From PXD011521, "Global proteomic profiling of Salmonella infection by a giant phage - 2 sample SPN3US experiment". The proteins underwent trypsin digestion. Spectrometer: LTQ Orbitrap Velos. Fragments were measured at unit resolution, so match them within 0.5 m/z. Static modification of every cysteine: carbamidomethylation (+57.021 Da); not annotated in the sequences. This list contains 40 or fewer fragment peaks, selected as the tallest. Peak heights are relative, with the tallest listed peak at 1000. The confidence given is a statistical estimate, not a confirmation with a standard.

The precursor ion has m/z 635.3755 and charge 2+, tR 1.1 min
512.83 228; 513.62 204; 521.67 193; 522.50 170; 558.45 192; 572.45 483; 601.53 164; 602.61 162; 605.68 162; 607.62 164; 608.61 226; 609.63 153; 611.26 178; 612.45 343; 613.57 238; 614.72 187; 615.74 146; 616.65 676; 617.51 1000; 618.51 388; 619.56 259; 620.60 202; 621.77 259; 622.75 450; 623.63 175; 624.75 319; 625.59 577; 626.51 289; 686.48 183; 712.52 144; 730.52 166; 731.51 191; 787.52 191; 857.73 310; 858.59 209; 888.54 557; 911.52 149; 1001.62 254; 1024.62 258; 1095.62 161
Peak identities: 558.45 = y5; 686.48 = y6; 712.52 = b6; 787.52 = y7; 888.54 = y8; 911.52 = b8; 1001.62 = y9; 1024.62 = b9; 1095.62 = b10
Ranking:
- [+42.0106]-LLITTQAQLAR: 80%
Observed mass: 1268.736 Da